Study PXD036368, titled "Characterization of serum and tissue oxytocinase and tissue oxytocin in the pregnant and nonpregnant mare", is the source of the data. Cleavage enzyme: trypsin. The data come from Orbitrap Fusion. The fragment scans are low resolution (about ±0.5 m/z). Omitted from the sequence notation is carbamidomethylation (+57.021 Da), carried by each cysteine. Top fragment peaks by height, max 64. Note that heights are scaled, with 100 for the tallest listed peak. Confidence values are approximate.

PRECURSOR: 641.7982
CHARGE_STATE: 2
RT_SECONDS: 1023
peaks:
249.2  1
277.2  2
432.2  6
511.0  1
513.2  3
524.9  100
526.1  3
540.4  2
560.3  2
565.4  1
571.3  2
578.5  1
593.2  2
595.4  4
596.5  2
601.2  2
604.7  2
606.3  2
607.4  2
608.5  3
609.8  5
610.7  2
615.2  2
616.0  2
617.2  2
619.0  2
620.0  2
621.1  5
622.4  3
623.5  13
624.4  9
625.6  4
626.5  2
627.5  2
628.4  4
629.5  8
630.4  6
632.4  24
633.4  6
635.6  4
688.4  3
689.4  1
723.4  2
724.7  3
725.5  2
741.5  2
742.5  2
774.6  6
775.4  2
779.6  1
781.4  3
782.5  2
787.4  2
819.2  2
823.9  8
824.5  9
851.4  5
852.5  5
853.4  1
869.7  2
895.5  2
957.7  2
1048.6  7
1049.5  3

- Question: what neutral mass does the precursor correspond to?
  1281.582 Da, i.e. (m/z − 1.00728) × 2.

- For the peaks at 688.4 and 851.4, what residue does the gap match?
  Taking the difference yields 163.0, in agreement with tyrosine (Y), residue mass 163.1.

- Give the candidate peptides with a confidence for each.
  1) AYPVEQYPCR - 99%

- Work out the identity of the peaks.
  524.9 y8²⁺; 1048.6 y8; 432.2 y3; 852.5 y6; 851.4 b7; 595.4 y4; 688.4 b6; 1049.5 y8 13C; 723.4 y5; 560.3 b5; 596.5 y4 13C; 689.4 b6 13C; 853.4 y6 13C